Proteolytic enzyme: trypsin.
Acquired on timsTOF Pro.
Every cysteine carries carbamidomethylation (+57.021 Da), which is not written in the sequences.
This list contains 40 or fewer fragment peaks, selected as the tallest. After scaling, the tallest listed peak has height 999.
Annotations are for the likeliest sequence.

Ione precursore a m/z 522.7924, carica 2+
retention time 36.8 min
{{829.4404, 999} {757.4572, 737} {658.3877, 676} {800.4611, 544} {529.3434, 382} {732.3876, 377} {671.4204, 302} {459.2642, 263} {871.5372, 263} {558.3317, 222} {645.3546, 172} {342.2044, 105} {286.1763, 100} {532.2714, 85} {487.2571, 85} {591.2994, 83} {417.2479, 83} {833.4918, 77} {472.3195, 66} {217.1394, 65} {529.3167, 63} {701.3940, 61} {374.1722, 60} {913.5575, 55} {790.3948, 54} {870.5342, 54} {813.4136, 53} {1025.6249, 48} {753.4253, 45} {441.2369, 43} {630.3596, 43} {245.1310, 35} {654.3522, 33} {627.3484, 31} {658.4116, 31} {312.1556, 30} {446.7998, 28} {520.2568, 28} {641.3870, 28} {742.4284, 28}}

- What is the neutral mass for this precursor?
  By the relation M = (m/z − 1.00728) × 2, M is 1043.570 Da.

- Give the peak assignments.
  459.2642 y(4), 558.3317 y(5), 671.4204 y(6), 800.4611 y(7), 913.5575 y(8), 245.1310 b(2), 374.1722 b(3), 487.2571 b(4), 217.1394 a(2)

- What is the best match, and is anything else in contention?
  MLELVANVR (90%)
Apparently also in the isolation window: TAIVEGLALR (2+), giving 286.1763 b(3), 472.3195 y(4), 529.3434 y(5), 658.3877 y(6), 757.4572 y(7), 870.5342 y(8)